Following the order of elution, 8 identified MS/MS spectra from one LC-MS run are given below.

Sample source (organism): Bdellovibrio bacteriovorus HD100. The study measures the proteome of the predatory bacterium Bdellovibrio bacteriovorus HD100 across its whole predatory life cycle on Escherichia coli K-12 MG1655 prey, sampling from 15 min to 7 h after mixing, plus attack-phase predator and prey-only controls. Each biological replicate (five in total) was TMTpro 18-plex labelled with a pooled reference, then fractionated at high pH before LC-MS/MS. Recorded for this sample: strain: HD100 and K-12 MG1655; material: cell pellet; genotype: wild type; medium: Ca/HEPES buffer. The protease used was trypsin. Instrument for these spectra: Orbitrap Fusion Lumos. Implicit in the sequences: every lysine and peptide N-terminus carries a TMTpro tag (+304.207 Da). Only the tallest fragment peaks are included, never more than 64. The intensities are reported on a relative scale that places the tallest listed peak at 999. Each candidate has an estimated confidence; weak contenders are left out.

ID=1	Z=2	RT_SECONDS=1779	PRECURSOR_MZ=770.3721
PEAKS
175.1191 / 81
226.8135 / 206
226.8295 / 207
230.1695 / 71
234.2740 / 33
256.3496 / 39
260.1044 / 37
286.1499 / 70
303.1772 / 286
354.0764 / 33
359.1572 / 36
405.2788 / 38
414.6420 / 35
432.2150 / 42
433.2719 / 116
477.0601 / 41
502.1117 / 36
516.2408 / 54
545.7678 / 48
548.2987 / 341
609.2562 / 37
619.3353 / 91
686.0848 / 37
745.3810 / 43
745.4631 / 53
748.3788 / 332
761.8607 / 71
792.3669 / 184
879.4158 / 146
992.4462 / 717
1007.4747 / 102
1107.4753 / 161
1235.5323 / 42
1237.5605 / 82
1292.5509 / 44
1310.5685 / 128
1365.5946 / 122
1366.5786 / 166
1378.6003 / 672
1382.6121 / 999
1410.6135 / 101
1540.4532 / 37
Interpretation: QDAEMQTEQR [99%]
Calculated monoisotopic mass: 1538.7320 Da; Matched intensity: 48%
Peak labels:
ion	m/z
y8	992.4462
b2	548.2987
b4	748.3788
y2	303.1772
y6	792.3669
y9	1107.4753
b5	879.4158
b1	433.2719
b6	1007.4747
b3	619.3353
b8	1237.5605
y1	175.1191
precursor-NH3++	761.8607
y2-NH3	286.1499
y4-NH3	516.2408
y3	432.2150
a1	405.2788
internal-MQ	260.1044
internal-QTE	359.1572

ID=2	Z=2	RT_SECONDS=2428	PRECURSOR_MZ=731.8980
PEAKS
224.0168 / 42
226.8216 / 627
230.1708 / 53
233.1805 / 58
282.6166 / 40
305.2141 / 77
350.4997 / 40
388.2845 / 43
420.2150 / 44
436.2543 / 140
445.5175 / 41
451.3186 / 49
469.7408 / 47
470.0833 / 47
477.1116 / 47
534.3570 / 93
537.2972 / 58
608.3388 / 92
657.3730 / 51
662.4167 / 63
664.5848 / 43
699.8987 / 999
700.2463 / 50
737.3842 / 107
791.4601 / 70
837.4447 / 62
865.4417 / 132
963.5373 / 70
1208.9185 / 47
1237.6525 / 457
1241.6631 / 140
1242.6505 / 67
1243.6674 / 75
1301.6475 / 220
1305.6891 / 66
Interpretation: MTAEQM[+15.9949]K [90%]
Calculated monoisotopic mass: 1461.7817 Da; Matched intensity: 46%
Peak labels:
ion	m/z
precursor-CH4SO++	699.8987
b1	436.2543
b5	865.4417
b4	737.3842
y2-CH4SO	534.3570
b3	608.3388
whole tag	305.2141
y6-CH4SO	963.5373
y4-CH4SO	791.4601
y3-CH4SO	662.4167
y4-H2O	837.4447
b2	537.2972
y1	451.3186

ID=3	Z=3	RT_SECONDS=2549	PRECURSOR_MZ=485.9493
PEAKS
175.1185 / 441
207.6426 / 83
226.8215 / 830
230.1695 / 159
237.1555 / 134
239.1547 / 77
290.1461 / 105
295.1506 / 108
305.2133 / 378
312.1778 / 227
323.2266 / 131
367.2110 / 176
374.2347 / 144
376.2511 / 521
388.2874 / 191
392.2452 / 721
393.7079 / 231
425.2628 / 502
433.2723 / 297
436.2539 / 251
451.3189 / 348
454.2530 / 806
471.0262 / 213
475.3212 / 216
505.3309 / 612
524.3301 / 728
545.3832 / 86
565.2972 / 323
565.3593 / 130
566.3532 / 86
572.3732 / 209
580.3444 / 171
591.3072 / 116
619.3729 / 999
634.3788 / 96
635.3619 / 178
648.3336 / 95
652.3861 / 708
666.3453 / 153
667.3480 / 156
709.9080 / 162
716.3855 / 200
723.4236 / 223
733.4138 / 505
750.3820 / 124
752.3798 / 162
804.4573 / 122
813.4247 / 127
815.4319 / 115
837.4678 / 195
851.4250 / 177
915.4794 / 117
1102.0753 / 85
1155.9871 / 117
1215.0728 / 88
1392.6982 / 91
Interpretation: SLNNAQVLHR [99%]
Calculated monoisotopic mass: 1454.8279 Da; Matched intensity: 47%
Peak labels:
ion	m/z
b3	619.3729
y4	524.3301
b1	392.2452
y5	652.3861
b2	505.3309
b4	733.4138
y3	425.2628
y1	175.1185
whole tag	305.2133
y2	312.1778
y6	723.4236
b4-NH3	716.3855
y7	837.4678
y5-NH3	635.3619
b5	804.4573
b6-NH3	915.4794
y2-NH3	295.1506

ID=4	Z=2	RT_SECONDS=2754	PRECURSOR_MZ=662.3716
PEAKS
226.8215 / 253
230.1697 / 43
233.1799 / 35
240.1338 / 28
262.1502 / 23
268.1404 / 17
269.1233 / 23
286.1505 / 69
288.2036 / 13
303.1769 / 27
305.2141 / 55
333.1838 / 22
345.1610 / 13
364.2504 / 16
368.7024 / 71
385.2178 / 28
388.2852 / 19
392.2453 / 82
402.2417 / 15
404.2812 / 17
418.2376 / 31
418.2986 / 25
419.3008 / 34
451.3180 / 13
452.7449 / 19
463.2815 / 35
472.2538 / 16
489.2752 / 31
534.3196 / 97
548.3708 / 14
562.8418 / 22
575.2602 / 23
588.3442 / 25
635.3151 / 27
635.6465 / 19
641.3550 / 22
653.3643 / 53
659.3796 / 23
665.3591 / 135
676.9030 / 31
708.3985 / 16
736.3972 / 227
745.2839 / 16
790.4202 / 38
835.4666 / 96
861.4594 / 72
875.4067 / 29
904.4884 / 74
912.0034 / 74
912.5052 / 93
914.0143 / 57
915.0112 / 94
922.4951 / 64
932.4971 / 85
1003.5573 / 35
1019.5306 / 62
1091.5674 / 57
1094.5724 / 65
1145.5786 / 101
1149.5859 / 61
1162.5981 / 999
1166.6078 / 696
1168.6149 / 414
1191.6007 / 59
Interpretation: SAAMAVSVQR [99%]
Calculated monoisotopic mass: 1322.7301 Da; Matched intensity: 28%
Peak labels:
ion	m/z
b5	736.3972
b4	665.3591
b3	534.3196
b6	835.4666
y9	932.4971
b1	392.2453
b7-H2O	904.4884
y8	861.4594
y2-NH3	286.1505
b7	922.4951
whole tag	305.2141
precursor-H2O++	653.3643
y7	790.4202
b2	463.2815
b8-H2O	1003.5573
y4	489.2752
y3-NH3	385.2178
y2	303.1769
y5	588.3442
y6	659.3796
y4-NH3	472.2538
a1	364.2504
a5	708.3985
y3	402.2417
internal-AAMA	345.1610

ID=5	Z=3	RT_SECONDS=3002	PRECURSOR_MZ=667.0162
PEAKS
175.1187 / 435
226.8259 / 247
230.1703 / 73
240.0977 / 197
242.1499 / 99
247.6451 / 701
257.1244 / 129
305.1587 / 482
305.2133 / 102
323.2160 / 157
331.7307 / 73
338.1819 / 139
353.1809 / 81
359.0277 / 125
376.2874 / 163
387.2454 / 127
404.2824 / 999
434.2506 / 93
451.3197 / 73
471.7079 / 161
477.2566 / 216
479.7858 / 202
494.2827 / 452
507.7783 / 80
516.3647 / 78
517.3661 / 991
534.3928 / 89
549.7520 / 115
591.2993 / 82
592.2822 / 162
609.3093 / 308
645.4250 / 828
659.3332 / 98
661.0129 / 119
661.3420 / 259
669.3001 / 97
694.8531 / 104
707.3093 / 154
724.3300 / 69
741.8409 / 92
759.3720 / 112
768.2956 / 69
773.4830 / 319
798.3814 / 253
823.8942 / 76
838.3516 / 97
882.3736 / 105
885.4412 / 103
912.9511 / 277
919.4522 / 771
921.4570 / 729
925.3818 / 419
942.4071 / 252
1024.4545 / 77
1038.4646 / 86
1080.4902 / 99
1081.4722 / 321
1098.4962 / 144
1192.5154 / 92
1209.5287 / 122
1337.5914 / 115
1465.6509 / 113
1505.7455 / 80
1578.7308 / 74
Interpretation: VIQQQGVSMDDYRR [99%]
Calculated monoisotopic mass: 1998.0277 Da; Matched intensity: 69%
Peak labels:
ion	m/z
b1	404.2824
b2	517.3661
b3	645.4250
y3++	247.6451
y4++	305.1587
y3	494.2827
y1	175.1187
y7-NH3	925.3818
y9-NH3	1081.4722
b4	773.4830
y4	609.3093
precursor-NH3+++	661.3420
y13++	798.3814
y7	942.4071
y3-NH3	477.2566
a1	376.2874
y4-NH3	592.2822
y7++	471.7079
y5-NH3	707.3093
y9	1098.4962
internal-QQ	257.1244
y10-NH3	1209.5287
precursor-H2O+++	661.0129
y11-NH3	1337.5914
y9++	549.7520
y12-NH3	1465.6509
whole tag	305.2133
y9-H2O	1080.4902
internal-IQ	242.1499
y11-NH3++	669.3001
y6-NH3	838.3516
y12++	741.8409
y4-H2O	591.2993
b11	1505.7455
y8-NH3	1024.4545
y13-NH3	1578.7308
y5	724.3300

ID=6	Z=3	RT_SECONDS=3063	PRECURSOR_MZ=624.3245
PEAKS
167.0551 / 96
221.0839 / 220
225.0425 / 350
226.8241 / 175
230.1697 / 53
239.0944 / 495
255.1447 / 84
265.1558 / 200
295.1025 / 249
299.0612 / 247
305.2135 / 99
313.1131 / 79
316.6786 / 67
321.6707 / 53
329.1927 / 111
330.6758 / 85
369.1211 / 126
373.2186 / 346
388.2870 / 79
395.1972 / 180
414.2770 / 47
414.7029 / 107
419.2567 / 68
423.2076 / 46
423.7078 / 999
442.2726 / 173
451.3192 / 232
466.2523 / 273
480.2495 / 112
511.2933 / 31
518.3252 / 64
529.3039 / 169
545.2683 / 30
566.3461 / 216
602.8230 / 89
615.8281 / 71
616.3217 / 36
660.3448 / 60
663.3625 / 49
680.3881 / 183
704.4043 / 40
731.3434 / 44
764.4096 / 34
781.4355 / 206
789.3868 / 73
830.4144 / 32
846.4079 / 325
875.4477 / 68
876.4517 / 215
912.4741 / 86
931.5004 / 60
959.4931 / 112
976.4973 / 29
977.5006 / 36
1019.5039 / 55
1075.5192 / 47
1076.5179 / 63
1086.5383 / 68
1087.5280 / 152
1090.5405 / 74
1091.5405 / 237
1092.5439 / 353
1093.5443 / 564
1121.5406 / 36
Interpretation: HSMEGIMTNDK [99%]
Calculated monoisotopic mass: 1869.9574 Da; Matched intensity: 42%
Peak labels:
ion	m/z
b5++	423.7078
b5	846.4079
y1	451.3192
y2	566.3461
y4	781.4355
b2++	265.1558
y3	680.3881
b4++	395.1972
b1	442.2726
b2	529.3039
b6++	480.2495
b6	959.4931
b5-H2O++	414.7029
whole tag	305.2135
y5	912.4741
b3++	330.6758
b7	1090.5405
b4	789.3868
b3	660.3448
a6	931.5004
b3-H2O++	321.6707
y3-NH3	663.3625
a1	414.2770
y4-NH3	764.4096
b2-H2O	511.2933
Looks chimeric with: NVWGDTPR (2+, m/z 624.84): y3 373.2186, b2 518.3252, y5 545.2683, b3 704.4043, y6 731.3434, y7 830.4144, b5 876.4517, b6 977.5006

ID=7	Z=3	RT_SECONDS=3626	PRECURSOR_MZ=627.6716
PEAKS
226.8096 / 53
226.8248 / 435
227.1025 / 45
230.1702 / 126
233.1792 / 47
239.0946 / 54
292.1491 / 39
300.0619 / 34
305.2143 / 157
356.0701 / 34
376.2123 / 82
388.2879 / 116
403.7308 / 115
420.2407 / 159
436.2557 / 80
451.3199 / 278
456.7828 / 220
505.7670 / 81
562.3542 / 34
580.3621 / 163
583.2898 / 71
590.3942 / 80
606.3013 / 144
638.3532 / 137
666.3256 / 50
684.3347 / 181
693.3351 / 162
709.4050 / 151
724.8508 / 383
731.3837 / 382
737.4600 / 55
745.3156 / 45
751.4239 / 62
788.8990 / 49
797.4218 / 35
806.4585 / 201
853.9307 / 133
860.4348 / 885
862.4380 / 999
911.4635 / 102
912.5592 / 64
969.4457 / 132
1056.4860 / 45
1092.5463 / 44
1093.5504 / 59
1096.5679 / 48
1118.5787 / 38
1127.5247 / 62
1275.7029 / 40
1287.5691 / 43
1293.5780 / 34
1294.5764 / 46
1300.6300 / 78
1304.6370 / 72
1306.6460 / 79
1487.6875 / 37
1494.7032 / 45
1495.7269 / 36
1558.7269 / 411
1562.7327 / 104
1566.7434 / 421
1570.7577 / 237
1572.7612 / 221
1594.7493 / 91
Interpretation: DGESFESAFRK [99%]
Calculated monoisotopic mass: 1879.9925 Da; Matched intensity: 23%
Peak labels:
ion	m/z
y10++	731.3837
y1	451.3199
y5++	456.7828
b4	693.3351
b1	420.2407
whole tag	305.2143
b3	606.3013
y8++	638.3532
b6	969.4457
y2-NH3	590.3942
y5	912.5592
b8	1127.5247
y3-NH3	737.4600
b7	1056.4860
y8	1275.7029

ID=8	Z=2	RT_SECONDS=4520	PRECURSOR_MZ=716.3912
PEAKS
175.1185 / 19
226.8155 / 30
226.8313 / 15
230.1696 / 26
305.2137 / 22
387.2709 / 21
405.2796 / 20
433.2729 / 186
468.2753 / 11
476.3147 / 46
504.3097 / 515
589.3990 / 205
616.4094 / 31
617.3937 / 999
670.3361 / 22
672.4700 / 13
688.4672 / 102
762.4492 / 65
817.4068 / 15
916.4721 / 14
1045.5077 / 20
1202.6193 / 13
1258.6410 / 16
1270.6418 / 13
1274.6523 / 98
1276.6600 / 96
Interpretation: YSDFVEIVR [90%]
Calculated monoisotopic mass: 1430.7730 Da; Matched intensity: 8%
Peak labels:
ion	m/z
y6	762.4492
b3	670.3361
whole tag	305.2137
y3	387.2709
b6	1045.5077
y1	175.1185
b4	817.4068
b5	916.4721
b1	468.2753